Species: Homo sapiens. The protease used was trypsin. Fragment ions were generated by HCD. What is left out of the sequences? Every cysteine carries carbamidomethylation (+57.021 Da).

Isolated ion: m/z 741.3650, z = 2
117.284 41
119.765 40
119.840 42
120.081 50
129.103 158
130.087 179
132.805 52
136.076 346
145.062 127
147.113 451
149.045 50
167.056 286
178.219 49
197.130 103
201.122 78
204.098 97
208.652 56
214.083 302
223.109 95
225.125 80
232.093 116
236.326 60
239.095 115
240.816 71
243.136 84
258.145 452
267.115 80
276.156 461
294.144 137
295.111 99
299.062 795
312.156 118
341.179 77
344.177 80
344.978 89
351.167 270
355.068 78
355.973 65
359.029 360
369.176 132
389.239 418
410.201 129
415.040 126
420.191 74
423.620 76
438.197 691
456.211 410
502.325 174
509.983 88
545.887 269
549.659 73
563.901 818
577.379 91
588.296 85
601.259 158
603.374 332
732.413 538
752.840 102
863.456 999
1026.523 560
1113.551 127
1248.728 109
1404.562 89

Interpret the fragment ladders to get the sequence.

For the precursor at m/z 741.3650 in charge state 2+, the neutral mass is 1480.715 Da.

For the y series, read from the C-terminus and start from water plus a proton (19.018):
y1 147.113: +128.095 = K
y2 276.156: +129.043 = E
y3 389.239: +113.083 = L/I
y4 502.325: +113.086 = L/I
y5 603.374: +101.049 = T
y6 732.413: +129.039 = E
y7 863.456: +131.043 = M
y8 1026.523: +163.067 = Y
y9 1113.551: +87.028 = S
From the final y ion to the full peptide (MH+): 368.17 = a gap, not read here

b fragments, read from the N-terminus, starting with one proton (1.007):
b(n) 225.125: +224.118 = a gap, not read here
b(n) 312.156: +87.031 = S
b(n) 369.176: +57.020 = G
b(n) 456.211: +87.035 = S

These steps get as far as {224.118}SGSYMETLLEK, leaving the gaps open. Mass does not tell L from I, so L stands for either.

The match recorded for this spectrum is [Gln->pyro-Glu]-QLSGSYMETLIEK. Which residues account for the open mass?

[Gln->pyro-Glu]-QL weighs 224.116, for the gap of 224.118.
Whole peptide: calculated 1480.712 Da, measured 1480.715.

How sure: 99%
Fragment matches:
- y7, 863.456
- b5-H2O, 438.197
- y8, 1026.523
- y6, 732.413
- y2, 276.156
- y2-H2O, 258.145
- y1, 147.113
- y3, 389.239
- b5, 456.211
- imm(Y), 136.076
- y5, 603.374
- SGS-H2O internal, 214.083
- b4-H2O, 351.167
- y1-NH3, 130.087
- y4, 502.325
- b6-H2O, 601.259
- y1-H2O, 129.103
- b3-H2O, 294.144
- b4, 369.176
- SG internal, 145.062
- y9, 1113.551
- b3, 312.156
- SGS internal, 232.093
- a2, 197.130
- YM internal, 295.111
- IE internal, 243.136
- b2, 225.125
- YM-CO internal, 267.115
- LS internal, 201.122